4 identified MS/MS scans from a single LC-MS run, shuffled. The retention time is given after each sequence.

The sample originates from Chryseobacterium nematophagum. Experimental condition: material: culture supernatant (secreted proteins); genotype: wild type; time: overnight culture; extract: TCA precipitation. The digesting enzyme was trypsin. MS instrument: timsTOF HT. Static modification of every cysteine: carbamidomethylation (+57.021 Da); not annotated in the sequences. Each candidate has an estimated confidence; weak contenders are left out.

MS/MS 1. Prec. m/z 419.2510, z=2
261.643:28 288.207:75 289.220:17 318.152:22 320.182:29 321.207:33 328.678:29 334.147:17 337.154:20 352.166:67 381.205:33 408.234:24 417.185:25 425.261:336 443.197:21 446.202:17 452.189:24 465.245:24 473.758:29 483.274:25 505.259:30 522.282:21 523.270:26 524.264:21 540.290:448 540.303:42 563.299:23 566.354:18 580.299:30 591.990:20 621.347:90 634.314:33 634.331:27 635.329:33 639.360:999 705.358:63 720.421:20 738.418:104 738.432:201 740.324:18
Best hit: VVVDHIR [99%]
Identified fragments: 288.207 -> y_2; 425.261 -> y_3; 540.290 -> y_4; 639.360 -> y_5; 320.182 -> y_5^2; 738.432 -> y_6; 408.234 -> y_3-NH3; 522.282 -> y_4-H2O; 523.270 -> y_4-NH3; 261.643 -> y_4-H2O^2; 621.347 -> y_5-H2O; 720.421 -> y_6-H2O; 352.166 -> internal-VDH; 465.245 -> internal-VDHI
Eluted at 19.9 min

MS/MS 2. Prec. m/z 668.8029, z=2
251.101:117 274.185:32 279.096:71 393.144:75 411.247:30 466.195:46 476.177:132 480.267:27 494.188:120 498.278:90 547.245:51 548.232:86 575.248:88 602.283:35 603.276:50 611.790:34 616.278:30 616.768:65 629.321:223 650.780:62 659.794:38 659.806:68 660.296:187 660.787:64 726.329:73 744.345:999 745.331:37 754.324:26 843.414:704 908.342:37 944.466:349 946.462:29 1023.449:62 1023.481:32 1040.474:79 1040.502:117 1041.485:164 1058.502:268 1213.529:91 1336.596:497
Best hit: DYNTVDMSHVR [99%]
Identified fragments: 274.185 -> y_2; 411.247 -> y_3; 498.278 -> y_4; 629.321 -> y_5; 744.345 -> y_6; 843.414 -> y_7; 944.466 -> y_8; 1058.502 -> y_9; 279.096 -> b_2; 393.144 -> b_3; 494.188 -> b_4; 480.267 -> y_4-H2O; 726.329 -> y_6-H2O; 1040.502 -> y_9-H2O; 1041.485 -> y_9-NH3; 602.283 -> y_10-H2O^2; 476.177 -> b_4-H2O; 575.248 -> b_5-H2O; 908.342 -> b_8-H2O; 251.101 -> a_2; 466.195 -> a_4; 659.794 -> parent-H2O^2; 660.296 -> parent-NH3^2; 1336.596 -> parent
Eluted at 26.4 min

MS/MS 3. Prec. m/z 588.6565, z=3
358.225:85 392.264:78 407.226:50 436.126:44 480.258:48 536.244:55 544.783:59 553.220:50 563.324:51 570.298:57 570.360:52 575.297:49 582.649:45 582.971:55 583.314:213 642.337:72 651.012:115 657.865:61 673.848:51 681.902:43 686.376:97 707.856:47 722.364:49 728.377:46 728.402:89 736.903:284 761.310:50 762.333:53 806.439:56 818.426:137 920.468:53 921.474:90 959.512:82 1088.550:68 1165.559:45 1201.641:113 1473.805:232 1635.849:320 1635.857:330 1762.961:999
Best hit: KYTGILEDEKDIAIR [99%]
Identified fragments: 358.225 -> y_6^2; 959.512 -> y_8; 480.258 -> y_8^2; 1088.550 -> y_9; 544.783 -> y_9^2; 1201.641 -> y_10; 657.865 -> y_11^2; 686.376 -> y_12^2; 736.903 -> y_13^2; 1635.857 -> y_14; 818.426 -> y_14^2; 563.324 -> b_5; 920.468 -> b_8; 728.377 -> y_13-NH3^2; 582.649 -> parent-H2O^3; 582.971 -> parent-NH3^3
Eluted at 32.6 min

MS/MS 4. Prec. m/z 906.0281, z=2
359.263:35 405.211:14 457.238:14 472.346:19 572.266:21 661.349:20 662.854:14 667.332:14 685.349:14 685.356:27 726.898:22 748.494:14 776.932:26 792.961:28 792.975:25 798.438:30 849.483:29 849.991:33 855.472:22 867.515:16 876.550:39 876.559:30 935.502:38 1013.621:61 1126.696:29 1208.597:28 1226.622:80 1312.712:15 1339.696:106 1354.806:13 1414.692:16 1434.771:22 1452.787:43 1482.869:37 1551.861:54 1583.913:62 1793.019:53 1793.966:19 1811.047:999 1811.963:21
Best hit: INTQDLIHGAYLIVIK [99%]
Identified fragments: 359.263 -> y_3; 472.346 -> y_4; 748.494 -> y_6; 876.559 -> y_8; 1013.621 -> y_9; 1126.696 -> y_10; 1354.806 -> y_12; 1482.869 -> y_13; 1583.913 -> y_14; 849.483 -> y_15^2; 457.238 -> b_4; 572.266 -> b_5; 685.349 -> b_6; 798.438 -> b_7; 935.502 -> b_8; 1226.622 -> b_11; 1339.696 -> b_12; 1452.787 -> b_13; 726.898 -> b_13^2; 1551.861 -> b_14; 667.332 -> b_6-H2O; 1208.597 -> b_11-H2O; 661.349 -> b_12-H2O^2; 1434.771 -> b_13-H2O; 1811.047 -> parent; 405.211 -> internal-GAYL; 849.991 -> y_15^2 13C
Eluted at 55.4 min